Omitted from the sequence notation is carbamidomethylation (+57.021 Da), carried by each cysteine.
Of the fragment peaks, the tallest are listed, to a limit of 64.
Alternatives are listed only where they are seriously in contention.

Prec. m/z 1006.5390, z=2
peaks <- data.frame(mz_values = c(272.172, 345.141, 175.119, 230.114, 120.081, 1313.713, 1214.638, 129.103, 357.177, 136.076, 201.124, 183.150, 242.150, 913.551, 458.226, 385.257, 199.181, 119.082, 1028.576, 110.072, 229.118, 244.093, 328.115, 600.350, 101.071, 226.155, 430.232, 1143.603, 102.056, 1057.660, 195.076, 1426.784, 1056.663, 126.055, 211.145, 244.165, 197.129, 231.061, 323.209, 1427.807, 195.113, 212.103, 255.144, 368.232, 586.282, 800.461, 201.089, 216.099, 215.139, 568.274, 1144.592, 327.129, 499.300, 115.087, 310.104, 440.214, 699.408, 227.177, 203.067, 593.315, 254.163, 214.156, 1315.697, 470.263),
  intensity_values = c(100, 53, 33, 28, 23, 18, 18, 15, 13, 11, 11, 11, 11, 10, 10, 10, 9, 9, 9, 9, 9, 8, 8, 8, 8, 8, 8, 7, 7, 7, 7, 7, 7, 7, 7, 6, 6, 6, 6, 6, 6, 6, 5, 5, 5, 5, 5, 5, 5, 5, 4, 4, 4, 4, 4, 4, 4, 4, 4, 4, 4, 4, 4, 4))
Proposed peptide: TQDIQIVADDLTVTNPLR
Confidence: probable, 95%
PTMs: none
Formula: C86H146N24O31
Monoisotopic mass: 2011.0586 Da
Mass error: +2.4 ppm
Bond coverage: 15 of 17
Protein match: Enolase (emp-7, Q7RV85)
Protein positions: 314-331
Taxon: Neurospora crassa
Neutral mass: 2011.063 Da
Residues whose order the peaks leave open: T1-Q2, P16-L17
Fragment ions:
101.07	Q immonium
175.12	y1+
212.10	b2-H2O+
230.11	b2+
327.13	b3-H2O+
328.12	b3-NH3+
345.14	b3+
357.18	int QDI
368.23	y3-NH3+
385.26	y3+
430.23	a4+
440.21	b4-H2O+
458.23	b4+
470.26	int DIQI
499.30	y4+
568.27	b5-H2O+
586.28	b5+
600.35	y5+
699.41	y6+
800.46	y7+
913.55	y8+
1028.58	y9+
1143.60	y10+
1214.64	y11+
1313.71	y12+
1426.78	y13+

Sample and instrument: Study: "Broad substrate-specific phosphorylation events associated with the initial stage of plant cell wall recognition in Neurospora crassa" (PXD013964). Sample from Neurospora crassa. Experimental condition: strain: FGSC 2489; genotype: wild type; medium: Vogel's salts, pre-grown on 2% sucrose; treatment: cellobiose; dose: 0.5%; time: 2 minute; extract: IMAC phosphopeptide enrichment. Enzymatic digestion was performed using trypsin. Which instrument? Q Exactive.